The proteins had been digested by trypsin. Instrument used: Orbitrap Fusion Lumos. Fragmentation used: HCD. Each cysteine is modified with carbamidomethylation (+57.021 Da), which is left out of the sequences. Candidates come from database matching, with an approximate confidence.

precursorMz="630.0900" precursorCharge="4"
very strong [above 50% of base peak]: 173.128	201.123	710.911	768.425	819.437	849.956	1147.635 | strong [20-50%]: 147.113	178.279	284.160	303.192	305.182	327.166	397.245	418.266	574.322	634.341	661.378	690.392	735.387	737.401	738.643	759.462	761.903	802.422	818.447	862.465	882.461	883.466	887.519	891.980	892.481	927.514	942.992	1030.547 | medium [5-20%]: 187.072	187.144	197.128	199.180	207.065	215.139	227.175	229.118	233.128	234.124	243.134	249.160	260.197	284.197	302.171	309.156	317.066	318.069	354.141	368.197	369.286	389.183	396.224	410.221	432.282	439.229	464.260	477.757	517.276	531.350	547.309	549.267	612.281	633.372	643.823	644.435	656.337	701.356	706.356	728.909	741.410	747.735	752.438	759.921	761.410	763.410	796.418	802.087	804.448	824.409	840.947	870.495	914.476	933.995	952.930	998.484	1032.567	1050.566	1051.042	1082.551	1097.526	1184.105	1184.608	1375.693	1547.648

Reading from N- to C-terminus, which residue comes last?
K = lysine.

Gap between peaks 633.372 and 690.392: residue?
A difference of 57.020 is observed; it matches glycine (G), residue mass 57.021.

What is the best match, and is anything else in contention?
LYRSIGEYDVLRGIFTSEIGTK
Match probability: 0.99

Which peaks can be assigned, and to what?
{"147.113": "y1", "305.182": "y3", "418.266": "y4", "547.309": "y5", "634.341": "y6", "735.387": "y7", "368.197": "y7 2+", "882.461": "y8", "661.378": "y12 2+", "710.911": "y13 2+", "768.425": "y14 2+", "849.956": "y15 2+", "914.476": "y16 2+", "942.992": "y17 2+", "747.735": "y20 3+", "802.087": "y21 3+", "633.372": "b5", "690.392": "b6", "819.437": "b7", "410.221": "b7 2+", "1097.526": "b9", "549.267": "b9 2+", "761.903": "b13 2+", "818.447": "b14 2+", "891.980": "b15 2+", "201.123": "y4-NH3 2+", "840.947": "y15-H2O 2+", "883.466": "b15-NH3 2+", "933.995": "b16-NH3 2+", "249.160": "a2", "187.072": "int GE", "215.139": "int EI-CO", "243.134": "int EI", "802.422": "y21 3+ isotope", "892.481": "b15 2+ isotope"}

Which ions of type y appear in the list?
y1, y3, y4, y5, y6, y7, y8, y12, y13, y14, y15, y16, y17, y20 and y21.

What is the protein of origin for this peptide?
DNA-dependent protein kinase catalytic subunit (PRKDC, P78527, Homo sapiens), residues 2929 to 2950.

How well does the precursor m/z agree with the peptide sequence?
Error +1.4 ppm vs. calculated m/z 630.0891.

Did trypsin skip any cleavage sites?
n = 2; after R3 and R12.